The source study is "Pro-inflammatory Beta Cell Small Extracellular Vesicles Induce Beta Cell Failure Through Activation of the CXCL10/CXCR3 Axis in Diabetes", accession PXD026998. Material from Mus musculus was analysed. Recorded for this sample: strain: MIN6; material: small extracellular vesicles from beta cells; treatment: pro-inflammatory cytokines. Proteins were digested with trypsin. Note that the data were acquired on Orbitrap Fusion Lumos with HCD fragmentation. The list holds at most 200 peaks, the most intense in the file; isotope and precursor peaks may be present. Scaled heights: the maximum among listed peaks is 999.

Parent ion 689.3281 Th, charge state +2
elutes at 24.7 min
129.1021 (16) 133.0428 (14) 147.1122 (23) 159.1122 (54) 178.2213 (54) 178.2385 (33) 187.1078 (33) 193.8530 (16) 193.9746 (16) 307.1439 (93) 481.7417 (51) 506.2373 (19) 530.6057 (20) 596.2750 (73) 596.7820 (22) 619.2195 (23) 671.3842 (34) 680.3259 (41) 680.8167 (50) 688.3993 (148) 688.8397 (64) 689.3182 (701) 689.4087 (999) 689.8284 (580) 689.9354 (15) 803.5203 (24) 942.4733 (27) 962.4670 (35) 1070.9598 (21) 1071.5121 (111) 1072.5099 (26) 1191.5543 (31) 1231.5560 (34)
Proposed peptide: SVNDLRQEEC(+57.02)K
ID confidence: high, 99%
Close rivals: nothing close
Modified residues: carbamidomethylation on C10
Chemical formula: C54H92N18O22S
Calculated monoisotopic mass: 1376.6354 Da
Precursor error: +4.5 ppm
Matched intensity: 21%
Bonds covered: 5 of 10
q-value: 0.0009
Protein match: N-acetylgalactosaminyltransferase 7 (Galnt7, Q80VA0)
Order not fixed by the main ion series: S1-V2, N3-D4, L5-E8
Explained peaks:
- b9, 1071.5121
- y2, 307.1439
- y9²⁺, 596.2750
- a2, 159.1122
- y7²⁺, 481.7417
- precursor-NH3²⁺, 680.8167
- precursor-H2O²⁺, 680.3259
- y7, 962.4670
- b10, 1231.5560
- b2, 187.1078
- y9, 1191.5543
- b8, 942.4733
- b9 isotope, 1072.5099
- y1, 147.1122
- y9²⁺ isotope, 596.7820
- y1-H2O, 129.1021
- immonium C(cam), 133.0428